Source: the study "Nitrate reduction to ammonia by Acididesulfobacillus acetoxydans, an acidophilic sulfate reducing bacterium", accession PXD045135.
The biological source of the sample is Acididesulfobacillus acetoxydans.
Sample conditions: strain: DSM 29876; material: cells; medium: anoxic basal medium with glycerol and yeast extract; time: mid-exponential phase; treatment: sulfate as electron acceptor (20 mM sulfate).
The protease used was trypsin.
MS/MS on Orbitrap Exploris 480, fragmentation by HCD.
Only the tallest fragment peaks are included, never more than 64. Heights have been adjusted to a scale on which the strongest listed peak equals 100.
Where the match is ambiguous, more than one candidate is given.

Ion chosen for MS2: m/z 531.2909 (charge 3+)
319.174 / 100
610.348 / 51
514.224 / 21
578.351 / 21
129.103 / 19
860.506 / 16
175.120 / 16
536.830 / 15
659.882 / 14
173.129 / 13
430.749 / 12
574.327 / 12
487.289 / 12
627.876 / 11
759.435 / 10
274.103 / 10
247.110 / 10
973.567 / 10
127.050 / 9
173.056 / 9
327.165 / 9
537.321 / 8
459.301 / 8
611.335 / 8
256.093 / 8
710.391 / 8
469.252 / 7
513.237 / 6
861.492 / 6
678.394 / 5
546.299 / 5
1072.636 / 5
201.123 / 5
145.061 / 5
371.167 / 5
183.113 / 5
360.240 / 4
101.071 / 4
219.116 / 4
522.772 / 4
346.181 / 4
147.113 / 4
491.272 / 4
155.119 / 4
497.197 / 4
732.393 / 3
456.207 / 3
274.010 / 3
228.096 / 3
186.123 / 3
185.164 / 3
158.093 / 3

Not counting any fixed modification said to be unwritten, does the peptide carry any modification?
Yes (oxidation on M5).

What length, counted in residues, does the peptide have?
15 amino acid residues.

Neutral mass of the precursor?
The expression (m/z − 1.00728) × 3 evaluates to 1590.851 Da.

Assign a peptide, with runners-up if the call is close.
GDTVM[Oxidation]VITGKDVGRK
Certainty: 0.99

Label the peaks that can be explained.
147.11 (y1), 360.24 (y3), 459.30 (y4), 574.33 (y5), 759.44 (y7), 860.51 (y8), 430.75 (y8++), 973.57 (y9), 487.29 (y9++), 1072.64 (y10), 536.83 (y10++), 610.35 (y11++), 659.88 (y12++), 710.39 (y13++), 173.06 (b2), 274.10 (b3), 129.10 (y1-H2O), 627.88 (y12-CH4SO++), 256.09 (b3-H2O), 456.21 (b5-CH4SO), 145.06 (a2), 346.18 (int VM[Oxidation]V)

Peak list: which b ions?
b2 and b3.

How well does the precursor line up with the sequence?
Calculated m/z 531.2873 implies an error of +6.9 ppm.

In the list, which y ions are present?
y1, y3, y4, y5, y7, y8, y9, y10, y11, y12 and y13.